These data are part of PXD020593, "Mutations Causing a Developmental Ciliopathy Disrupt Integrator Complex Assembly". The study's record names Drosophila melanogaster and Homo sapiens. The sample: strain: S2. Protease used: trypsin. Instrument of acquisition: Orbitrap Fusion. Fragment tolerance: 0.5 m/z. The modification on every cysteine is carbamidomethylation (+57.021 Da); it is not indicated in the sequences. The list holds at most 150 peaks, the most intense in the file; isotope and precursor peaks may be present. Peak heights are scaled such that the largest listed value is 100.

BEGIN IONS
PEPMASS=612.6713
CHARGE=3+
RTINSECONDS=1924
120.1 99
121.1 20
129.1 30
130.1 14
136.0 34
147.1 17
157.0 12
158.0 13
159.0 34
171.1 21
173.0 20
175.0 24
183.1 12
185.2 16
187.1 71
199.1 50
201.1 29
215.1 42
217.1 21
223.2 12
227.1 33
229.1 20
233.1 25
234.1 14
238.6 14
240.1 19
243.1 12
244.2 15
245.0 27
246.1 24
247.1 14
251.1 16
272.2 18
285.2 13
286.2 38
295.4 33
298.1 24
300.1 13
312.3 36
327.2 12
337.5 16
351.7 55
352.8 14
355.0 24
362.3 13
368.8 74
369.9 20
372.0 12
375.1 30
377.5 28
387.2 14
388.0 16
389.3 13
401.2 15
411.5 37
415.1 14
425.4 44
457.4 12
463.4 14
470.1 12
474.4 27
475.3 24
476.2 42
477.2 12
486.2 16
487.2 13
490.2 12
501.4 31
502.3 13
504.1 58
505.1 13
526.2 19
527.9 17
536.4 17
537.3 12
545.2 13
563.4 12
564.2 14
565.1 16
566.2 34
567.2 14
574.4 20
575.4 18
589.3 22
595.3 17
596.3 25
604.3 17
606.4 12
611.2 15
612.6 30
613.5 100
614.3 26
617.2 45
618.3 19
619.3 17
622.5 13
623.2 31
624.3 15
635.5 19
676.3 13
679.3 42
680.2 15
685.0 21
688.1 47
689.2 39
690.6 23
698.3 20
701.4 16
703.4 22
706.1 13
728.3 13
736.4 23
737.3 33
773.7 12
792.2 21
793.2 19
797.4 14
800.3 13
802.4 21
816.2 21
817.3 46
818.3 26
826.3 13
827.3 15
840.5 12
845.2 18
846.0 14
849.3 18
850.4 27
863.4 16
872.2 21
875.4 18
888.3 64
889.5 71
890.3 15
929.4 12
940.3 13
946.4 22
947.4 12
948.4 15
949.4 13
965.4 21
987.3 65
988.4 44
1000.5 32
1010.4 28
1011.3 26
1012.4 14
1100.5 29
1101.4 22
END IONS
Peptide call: FPAAVHLIVAEALEEAR - 0.99
PTMs: none; Elemental formula: C84H134N22O24; Calculated mass: 1834.9941 Da; Precursor mass error: -1.1 ppm; Intensity explained: 27%; Bonds covered: 13 of 16; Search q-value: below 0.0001; Protein: Shattered (shtd, Q9VXV3); Protein's organism: Drosophila melanogaster; Observed mass: 1834.992 Da
Labelled peaks: imm F (120.1); y1-H2O (157.0); y1-NH3 (158.0); y1 (175.0); b2 (245.0); b6^2 (312.3); b7^2 (368.8); y3 (375.1); b4 (387.2); b8^2 (425.4); b5 (486.2); y4 (504.1); y4 iso1 (505.1); y5 (617.2); y5 iso1 (618.3); b6 (623.2); b6 iso1 (624.3); y6 (688.1); y7-NH3 (800.3); y7 (817.3); y7 iso1 (818.3); b8 (849.3); y8 (888.3); b9 (948.4); y9 (987.3); y9 iso1 (988.4); y10 (1100.5); y10 iso1 (1101.4)